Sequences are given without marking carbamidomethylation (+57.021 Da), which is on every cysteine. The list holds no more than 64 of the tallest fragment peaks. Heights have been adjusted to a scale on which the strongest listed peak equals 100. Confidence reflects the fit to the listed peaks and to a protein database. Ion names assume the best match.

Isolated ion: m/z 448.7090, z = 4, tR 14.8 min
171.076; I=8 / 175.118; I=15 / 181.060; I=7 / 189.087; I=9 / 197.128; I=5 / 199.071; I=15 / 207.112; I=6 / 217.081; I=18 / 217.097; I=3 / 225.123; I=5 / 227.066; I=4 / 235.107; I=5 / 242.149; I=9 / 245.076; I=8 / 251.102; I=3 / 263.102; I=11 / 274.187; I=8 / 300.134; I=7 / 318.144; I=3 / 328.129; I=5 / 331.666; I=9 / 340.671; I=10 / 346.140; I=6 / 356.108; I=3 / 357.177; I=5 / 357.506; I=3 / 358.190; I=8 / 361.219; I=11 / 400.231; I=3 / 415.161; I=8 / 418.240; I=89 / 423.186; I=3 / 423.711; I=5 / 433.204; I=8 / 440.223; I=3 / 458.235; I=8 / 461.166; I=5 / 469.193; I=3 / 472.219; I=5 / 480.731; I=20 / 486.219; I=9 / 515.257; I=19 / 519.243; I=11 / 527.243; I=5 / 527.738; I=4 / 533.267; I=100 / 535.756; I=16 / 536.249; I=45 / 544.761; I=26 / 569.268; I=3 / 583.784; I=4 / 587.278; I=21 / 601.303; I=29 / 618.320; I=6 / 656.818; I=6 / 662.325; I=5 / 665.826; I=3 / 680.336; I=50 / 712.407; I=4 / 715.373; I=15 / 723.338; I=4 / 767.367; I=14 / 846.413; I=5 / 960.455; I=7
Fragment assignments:
175.12 → y1
587.28 → y5
235.11 → b2
569.27 → y5-H2O
217.10 → b2-H2O
207.11 → a2
Peptide call: FSVPSGSSPGSQSDAEPR (0.90)
PTMs: none; Formula: C74H114N22O30; Precursor mass error: -0.1 ppm; Explained intensity: 7%; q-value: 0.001; Taxon: Homo sapiens

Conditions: The biological material was derived from Homo sapiens. Conditions of this sample: strain: JVM2; material: nuclear protein extract; genotype: BioID2-SOX11 fusion; treatment: doxycycline 0.1 ug/mL and biotin 50 uM; time: 24 h; extract: streptavidin pull-down of biotinylated proteins. Enzyme: trypsin. These are HCD spectra acquired on Orbitrap Fusion Lumos.